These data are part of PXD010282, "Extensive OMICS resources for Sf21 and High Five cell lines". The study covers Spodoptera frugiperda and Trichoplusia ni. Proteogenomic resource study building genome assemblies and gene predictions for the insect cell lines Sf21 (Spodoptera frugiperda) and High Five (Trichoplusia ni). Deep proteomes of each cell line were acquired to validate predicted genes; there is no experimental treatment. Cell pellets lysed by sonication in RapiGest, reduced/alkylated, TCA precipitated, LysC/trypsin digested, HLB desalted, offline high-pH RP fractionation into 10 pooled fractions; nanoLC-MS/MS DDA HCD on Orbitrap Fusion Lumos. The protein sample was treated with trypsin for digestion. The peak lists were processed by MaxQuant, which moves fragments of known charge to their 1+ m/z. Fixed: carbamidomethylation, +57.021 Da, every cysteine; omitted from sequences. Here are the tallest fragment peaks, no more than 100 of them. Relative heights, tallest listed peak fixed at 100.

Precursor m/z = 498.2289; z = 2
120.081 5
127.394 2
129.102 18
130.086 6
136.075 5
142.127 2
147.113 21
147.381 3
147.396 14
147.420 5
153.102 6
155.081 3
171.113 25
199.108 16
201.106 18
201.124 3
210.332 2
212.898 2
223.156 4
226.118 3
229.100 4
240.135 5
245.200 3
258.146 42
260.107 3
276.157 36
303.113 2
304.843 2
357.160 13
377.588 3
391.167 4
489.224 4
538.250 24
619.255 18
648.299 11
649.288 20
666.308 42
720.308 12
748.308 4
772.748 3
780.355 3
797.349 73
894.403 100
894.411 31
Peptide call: TPMQFDEK
Confidence in the match: firm, 99%
Molecular formula: C43H66N10O15S
Mass error: +0.3 ppm
Intensity explained: 82%
Bonds covered: 6 of 7
From protein: Myosin-IB isoform X1 (LOC113492074, A0A7E5VA48)
Neutral mass: 994.443 Da
What each peak is: 120.08 = Imm-F; 129.10 = y1-18; 130.09 = y1-17; 147.11 = y1; 171.11 = a2; 199.11 = b2; 201.11 = internal PM-28; 229.10 = internal PM; 258.15 = y2-18; 260.11 = internal MQ; 276.16 = y2; 357.16 = internal PMQ; 489.22 = precursor-18(2+); 538.25 = y4; 619.26 = internal PMQFD; 648.30 = y5-18; 649.29 = y5-17; 666.31 = y5; 720.31 = b6; 797.35 = y6; 894.40 = y7